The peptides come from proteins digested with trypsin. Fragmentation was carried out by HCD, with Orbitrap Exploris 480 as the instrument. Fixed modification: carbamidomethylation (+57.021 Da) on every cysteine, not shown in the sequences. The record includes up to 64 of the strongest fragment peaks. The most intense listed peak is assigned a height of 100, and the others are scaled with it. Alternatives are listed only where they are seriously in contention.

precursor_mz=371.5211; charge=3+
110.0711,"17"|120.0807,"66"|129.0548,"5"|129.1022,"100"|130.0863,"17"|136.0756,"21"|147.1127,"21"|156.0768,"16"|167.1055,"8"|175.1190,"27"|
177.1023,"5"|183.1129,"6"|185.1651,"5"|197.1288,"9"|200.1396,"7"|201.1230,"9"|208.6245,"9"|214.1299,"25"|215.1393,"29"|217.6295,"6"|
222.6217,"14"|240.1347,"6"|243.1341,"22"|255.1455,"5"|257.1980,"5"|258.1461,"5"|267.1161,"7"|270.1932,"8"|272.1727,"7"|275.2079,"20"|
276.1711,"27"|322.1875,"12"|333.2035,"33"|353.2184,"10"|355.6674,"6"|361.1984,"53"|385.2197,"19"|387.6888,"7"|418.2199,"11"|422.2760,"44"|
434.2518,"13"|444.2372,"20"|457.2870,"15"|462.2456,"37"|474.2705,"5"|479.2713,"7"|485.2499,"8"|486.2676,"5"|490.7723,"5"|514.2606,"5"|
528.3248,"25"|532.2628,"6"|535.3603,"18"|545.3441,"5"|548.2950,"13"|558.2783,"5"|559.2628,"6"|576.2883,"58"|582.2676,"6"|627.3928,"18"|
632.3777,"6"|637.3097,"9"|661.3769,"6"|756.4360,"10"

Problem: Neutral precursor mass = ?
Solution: First m/z − 1.00728, then × 3: 1111.541 Da.

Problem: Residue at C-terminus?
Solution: It is arginine (R).

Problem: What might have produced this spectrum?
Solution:
1) RLDENYFR, probability 98%

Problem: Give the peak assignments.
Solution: 120.08: imm. F; 175.12: y1; 136.08: imm. Y; 385.22: b3; 322.19: y2; 485.25: y3; 270.19: b2; 582.27: y4-NH3; 355.67: y5-H2O^2+; 514.26: b4; 486.27: a4
Probably mixed in: RGFTNIFKK/3 at m/z 370.89, with 147.11: y1; 214.13: b2; 275.21: y2; 361.20: b3; 422.28: y3; 462.25: b4; 535.36: y4; 576.29: b5